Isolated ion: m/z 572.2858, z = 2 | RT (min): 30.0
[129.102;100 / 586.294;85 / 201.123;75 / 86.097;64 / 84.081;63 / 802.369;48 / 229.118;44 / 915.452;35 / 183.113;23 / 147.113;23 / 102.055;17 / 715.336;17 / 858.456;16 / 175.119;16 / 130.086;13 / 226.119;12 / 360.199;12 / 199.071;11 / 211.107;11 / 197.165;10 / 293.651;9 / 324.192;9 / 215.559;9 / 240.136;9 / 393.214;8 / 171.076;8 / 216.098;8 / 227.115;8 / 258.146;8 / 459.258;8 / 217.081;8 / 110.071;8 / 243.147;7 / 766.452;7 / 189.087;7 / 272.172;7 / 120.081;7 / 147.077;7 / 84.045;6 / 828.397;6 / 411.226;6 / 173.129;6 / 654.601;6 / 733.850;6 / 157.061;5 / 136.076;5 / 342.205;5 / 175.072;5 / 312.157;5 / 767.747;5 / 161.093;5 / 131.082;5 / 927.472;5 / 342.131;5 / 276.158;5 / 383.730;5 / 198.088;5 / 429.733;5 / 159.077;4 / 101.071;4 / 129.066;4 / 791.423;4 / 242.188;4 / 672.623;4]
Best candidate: EVLSEPEGQR
Certainty: confident
PTMs: none
Precursor mass error: +0.2 ppm
Cleavages seen: 6 of 9
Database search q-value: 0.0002
Protein match: 5\'-AMP-activated protein kinase subunit gamma-1 (AMPK gamma-1 chain) (AMPKg) (Esi_0172_0063, D7FN02)
Location: 131-140
Species: Ectocarpus siliculosus
Residues whose order the peaks leave open: E1-V2, P6-E7, G8-Q9
Peaks accounted for:
[129.102;100 = unknown / 586.294;85 = y5 / 201.123;75 = a2 / 86.097;64 = immonium L/I / 84.081;63 = unknown / 802.369;48 = y7 / 229.118;44 = b2 / 915.452;35 = y8 / 183.113;23 = unknown / 147.113;23 = unknown / 102.055;17 = a1 / 715.336;17 = y6 / 858.456;16 = unknown / 175.119;16 = y1 / 130.086;13 = unknown / 226.119;12 = unknown / 360.199;12 = y3 / 199.071;11 = internal SE-H2O / 211.107;11 = b2-H2O / 197.165;10 = unknown / 293.651;9 = y5++ / 324.192;9 = b3-H2O / 215.559;9 = unknown / 240.136;9 = unknown / 393.214;8 = unknown / 171.076;8 = unknown / 216.098;8 = unknown / 227.115;8 = unknown / 258.146;8 = unknown / 459.258;8 = unknown / 217.081;8 = internal SE / 110.071;8 = unknown / 243.147;7 = unknown / 766.452;7 = unknown / 189.087;7 = internal SE-CO / 272.172;7 = unknown / 120.081;7 = unknown / 147.077;7 = unknown / 84.045;6 = immonium E-H2O / 828.397;6 = unknown / 411.226;6 = b4-H2O / 173.129;6 = unknown / 654.601;6 = unknown / 733.850;6 = unknown / 157.061;5 = unknown / 136.076;5 = unknown / 342.205;5 = b3 / 175.072;5 = unknown / 312.157;5 = unknown / 767.747;5 = unknown / 161.093;5 = unknown / 131.082;5 = unknown / 927.472;5 = unknown / 342.131;5 = unknown / 276.158;5 = unknown / 383.730;5 = unknown / 198.088;5 = unknown / 429.733;5 = unknown / 159.077;4 = unknown / 101.071;4 = immonium Q / 129.066;4 = unknown / 791.423;4 = unknown / 242.188;4 = unknown / 672.623;4 = unknown]

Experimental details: Taxon: Ectocarpus siliculosus. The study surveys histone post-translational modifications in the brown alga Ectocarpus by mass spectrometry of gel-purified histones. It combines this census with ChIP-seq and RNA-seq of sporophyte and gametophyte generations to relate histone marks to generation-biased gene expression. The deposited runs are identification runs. Conditions of this sample: strain: Ec32; material: histones from isolated nuclei; extract: acid-extracted histones, SDS-PAGE gel band, protease digest. Digestion protease: trypsin. MS/MS on Q Exactive HF-X, fragmentation by HCD.